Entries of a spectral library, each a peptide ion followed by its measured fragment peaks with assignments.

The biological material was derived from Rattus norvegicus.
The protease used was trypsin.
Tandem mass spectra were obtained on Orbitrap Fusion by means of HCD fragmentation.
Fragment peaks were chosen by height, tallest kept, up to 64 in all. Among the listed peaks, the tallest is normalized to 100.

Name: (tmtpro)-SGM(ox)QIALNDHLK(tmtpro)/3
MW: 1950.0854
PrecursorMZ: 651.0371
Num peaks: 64
136.08 7
173.50 20
175.12 12
223.15 5 internal HL-CO
225.10 5 internal DH-CO
230.17 26
232.18 5
233.18 6
251.15 8 internal HL
252.66 5
253.09 10 internal DH
258.14 5
266.66 5
272.17 24
275.17 6
276.17 5
298.66 17
305.21 28 cleaved tag
307.17 17
321.21 5
323.23 5
330.69 19
351.24 27 y3^2
362.24 5
362.68 16
364.25 5 a1
364.72 6
387.23 7
388.29 9
392.25 18 b1
405.23 10
409.25 6
419.23 7
449.27 17 b2
451.32 100 y1
465.77 8 y5^2
480.22 6 internal LNDH
497.27 20
532.30 15 b3-CH4SO
564.40 58 y2
596.30 21 b3
601.69 11
606.35 5
613.33 6
624.03 9
629.70 20 precursor-CH4SO^3
637.35 5
640.34 5
660.36 31 b4-CH4SO
701.46 23 y3
724.36 32 b4
773.45 16 b5-CH4SO
816.49 6 y4
837.45 8 b5
844.48 18 b6-CH4SO
857.98 8
863.98 8
866.49 12
908.48 8 b6
930.53 14 y5
957.57 7 b7-CH4SO
1114.65 10 y7
1146.57 6
1186.64 10 b9-CH4SO
Chance of being right: 99%

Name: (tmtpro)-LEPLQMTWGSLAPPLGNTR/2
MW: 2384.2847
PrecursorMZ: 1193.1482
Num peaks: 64
120.08 12
136.08 6
138.06 9
158.09 7 y1-NH3
173.50 15
173.50 100
175.12 14 y1
179.17 6
183.15 13
211.14 6
212.53 6
227.10 6
230.17 30
233.18 15
240.34 6
255.15 6
257.53 6
272.17 7
304.16 7
305.21 35 cleaved tag
348.26 15
376.25 13
376.29 6
378.19 6
390.30 30 a1
391.24 7
392.25 7
406.26 13
418.30 69 b1
420.24 9
451.32 38
487.28 6
505.29 28
513.03 6
519.35 14 a2
547.34 75 b2
548.37 27
550.86 6
564.40 13
576.37 7
580.31 7 internal PPLGNT
604.36 33
618.38 7
657.37 12 y6
660.40 6
693.44 8
717.45 29
729.48 6 a4
737.39 22 y7-NH3
741.69 7
754.42 50 y7
757.48 13 b4
813.44 25
885.54 13 b5
927.58 11
938.54 8 y9
938.72 7
978.54 7
1082.59 13 y11
1119.66 10
1268.68 15 y12
1369.72 12 y13
1768.23 6
1838.96 17 y17
Chance of being right: 99%

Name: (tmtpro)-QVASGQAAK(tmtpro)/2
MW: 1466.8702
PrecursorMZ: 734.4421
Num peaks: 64
173.15 5
173.50 9
230.17 47
232.18 6
233.18 6
248.19 4
305.21 27 cleaved tag
322.24 4
344.16 3 internal ASGQ
388.29 6
405.28 20 a1
415.19 3
433.27 100 b1
451.32 52 y1
504.35 18 a2
522.36 31 y2
531.34 2
532.34 53 b2
549.31 3
575.38 5 a3
593.39 29 y3
603.38 41 b3
624.36 2
632.34 2
636.35 3
662.42 4 a4
690.41 19 b4
704.42 2 y4-NH3
710.39 3
721.45 8 y4
725.44 3 precursor-H2O^2
725.93 7 precursor-NH3^2
729.42 2 b5-H2O
747.43 11 b5
764.46 8
778.47 20 y5
781.43 3
847.50 9 y6-H2O
865.51 27 y6
875.49 30 b6
880.49 5
918.53 6 y7-H2O
936.54 28 y7
946.53 28 b7
989.57 3 a8
1000.54 2 b8-NH3
1017.57 18 b8
1035.61 19 y8
1083.60 2
1084.59 3
1157.64 3
1163.67 7
1221.69 2
1238.72 8
1291.72 2
1292.73 3
1293.73 4
1294.74 7
1295.74 9
1306.74 11
1307.74 15
1308.74 20
1310.75 26
1312.76 65
Chance of being right: 99%

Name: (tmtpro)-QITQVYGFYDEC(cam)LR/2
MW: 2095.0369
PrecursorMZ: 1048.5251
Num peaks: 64
120.08 5 F immonium
136.08 7 Y immonium
158.09 7 y1-NH3
173.50 13
175.12 28 y1
177.10 3
230.11 3 internal TQ
230.17 13
233.18 9
246.13 6
271.18 4 y2-NH3
272.07 3 internal EC(cam)-H2O
288.20 6 y2
290.08 2 internal EC(cam)
305.21 17 cleaved tag
322.24 4
368.16 3 internal YGF
379.23 3
405.28 20 a1
431.21 7 y3-NH3
433.27 100 b1
437.77 5
448.23 18 y3
518.36 10 a2
546.36 25 b2
559.27 4 y4-H2O
577.28 76 y4
603.38 3
629.39 4 b3-H2O
647.40 19 b3
664.43 4
692.30 9 y5
747.47 5 a4
757.45 7 b4-H2O
775.46 24 b4
846.53 3 a5
847.54 3
855.37 5 y6
874.53 16 b5
1003.44 3
1037.59 5 b6
1040.51 8
1059.46 11 y8
1060.46 11 y8 isotope
1094.62 5 b7
1222.52 11 y9
1223.52 22
1242.68 4
1321.59 6 y10
1322.59 12
1433.62 5
1449.65 4 y11
1450.65 7 y11 isotope
1520.78 3
1550.69 5 y12
1551.70 20
1663.77 3 y13
1664.78 11
1792.84 3
1864.87 3
1867.88 3
1918.89 5
1922.91 3
1935.91 20
Chance of being right: 99%

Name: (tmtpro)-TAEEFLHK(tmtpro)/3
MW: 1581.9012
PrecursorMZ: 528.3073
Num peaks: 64
120.08 61 F immonium
156.08 9
159.09 19
166.06 3
173.50 4
175.12 11
201.09 3 internal AE
223.16 3 internal LH-CO
230.17 15
233.18 3
234.12 3
241.08 3 internal EE-H2O
251.15 5 internal LH
259.09 3 internal EE
269.64 3
271.69 3
272.17 16
285.69 6
294.19 8
294.69 73 y2^2
305.21 28 cleaved tag
313.16 3
323.22 9
330.13 4 internal AEE
351.23 5 y3^2
359.22 3
388.29 17
390.30 3
406.26 17 b1
418.30 4
420.24 4
429.24 3
431.25 9
432.26 6
433.20 6
434.26 8
450.32 5
451.32 100 y1
475.32 3
477.30 22 b2
534.28 6
570.37 3 y2-H2O
575.81 3
578.35 6 a3
587.38 3
588.38 59 y2
604.36 16
606.34 43 b3
625.31 8
696.34 11
701.46 9 y3
703.43 8
707.39 12 a4
712.39 3
713.39 5
713.90 8
734.38 3
735.38 86 b4
848.53 3 y4
854.46 17 a5
882.45 45 b5
967.54 5 a6
995.54 16 b6
1270.67 4
Chance of being right: 99%

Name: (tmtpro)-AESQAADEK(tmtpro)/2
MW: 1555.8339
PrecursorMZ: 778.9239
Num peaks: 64
173.15 8
173.50 17
173.50 16
176.16 7
230.17 73
232.18 21
248.19 10
305.21 51 cleaved tag
348.26 25 a1
376.25 76 b1
388.29 19
406.26 9
451.32 51 y1
477.30 13 a2
505.29 60 b2
562.35 11 y2-H2O
564.33 7 a3
574.32 6 b3-H2O
580.36 84 y2
592.33 31 b3
609.35 11
617.34 5
692.39 20 a4
692.88 30
695.39 35 y3
699.88 5
702.37 10 b4-H2O
707.89 38
720.38 55 b4
721.91 10
729.91 7
730.91 34
763.43 9 a5
766.43 38 y4
769.92 11 precursor-H2O^2
791.42 51 b5
822.37 5
837.46 33 y5
862.46 25 b6
862.50 6
897.44 6
948.49 5 y6-NH3
965.52 6 y6
977.49 78 b7
1052.55 28 y7
1078.53 7 a8
1106.53 30 b8
1124.54 10
1172.56 6
1181.60 10 y8
1229.64 9
1246.60 6
1252.63 14
1259.65 5
1304.69 7
1327.68 19
1379.69 12
1381.69 9
1383.71 12
1395.70 12
1396.70 25
1397.71 51
1399.71 66
1401.72 100
Chance of being right: 99%